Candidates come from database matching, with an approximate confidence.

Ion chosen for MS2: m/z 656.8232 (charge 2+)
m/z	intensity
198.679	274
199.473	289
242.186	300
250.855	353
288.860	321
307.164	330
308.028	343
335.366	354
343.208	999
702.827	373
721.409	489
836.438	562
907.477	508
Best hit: FGSNADQHLPAR (prob. 90%)
PTMs: none; Chemical formula: C56H85N19O18; Calculated monoisotopic mass: 1311.6320 Da; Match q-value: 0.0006; Protein's organism: Chlorobaculum tepidum; Measured neutral mass: 1311.632 Da
Fragment matches: 343.21 -> y3 | 721.41 -> y6 | 836.44 -> y7 | 907.48 -> y8

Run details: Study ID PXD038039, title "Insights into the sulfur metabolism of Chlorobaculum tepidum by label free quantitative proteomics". Taxonomy: Chlorobaculum tepidum TLS. Recorded for this sample: material: extracellular sulfur globules; time: 40 hours post incubation. The digest was prepared with trypsin. The experiment used HCD for fragmentation.